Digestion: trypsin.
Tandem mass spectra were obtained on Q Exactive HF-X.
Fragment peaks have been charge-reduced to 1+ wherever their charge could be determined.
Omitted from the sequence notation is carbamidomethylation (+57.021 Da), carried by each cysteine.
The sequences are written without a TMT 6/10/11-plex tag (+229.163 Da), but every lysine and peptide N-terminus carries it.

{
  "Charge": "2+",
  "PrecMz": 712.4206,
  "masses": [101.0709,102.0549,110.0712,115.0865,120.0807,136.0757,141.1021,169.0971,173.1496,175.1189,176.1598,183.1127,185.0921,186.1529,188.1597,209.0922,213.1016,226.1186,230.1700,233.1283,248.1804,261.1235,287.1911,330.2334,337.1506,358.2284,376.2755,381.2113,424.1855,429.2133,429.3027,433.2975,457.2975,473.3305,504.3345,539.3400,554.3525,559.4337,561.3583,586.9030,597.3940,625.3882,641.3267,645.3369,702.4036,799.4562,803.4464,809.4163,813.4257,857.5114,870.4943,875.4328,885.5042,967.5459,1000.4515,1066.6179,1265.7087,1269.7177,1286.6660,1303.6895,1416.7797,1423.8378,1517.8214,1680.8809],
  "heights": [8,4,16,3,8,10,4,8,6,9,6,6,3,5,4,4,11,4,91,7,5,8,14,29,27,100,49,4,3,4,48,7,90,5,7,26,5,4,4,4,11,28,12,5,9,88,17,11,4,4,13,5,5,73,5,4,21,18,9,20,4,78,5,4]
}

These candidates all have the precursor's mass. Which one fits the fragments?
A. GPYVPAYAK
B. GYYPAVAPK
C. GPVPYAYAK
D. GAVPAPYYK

D

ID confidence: 99%
Fragment ions: 136.0757 imm Y, 141.1021 internal PA-CO, 169.0971 internal PA, 230.1700 cleaved tag, 233.1283 internal PY-CO, 261.1235 internal PY, 287.1911 b(1), 330.2334 a(2), 358.2284 b(2), 376.2755 y(1), 424.1855 internal PYY, 429.2133 internal PAPY, 429.3027 a(3), 457.2975 b(3), 539.3400 y(2), 554.3525 b(4), 597.3940 a(5), 625.3882 b(5), 702.4036 y(3), 799.4562 y(4), 857.5114 a(7), 870.4943 y(5), 885.5042 b(7), 967.5459 y(6), 1066.6179 y(7), 1423.8378 precursor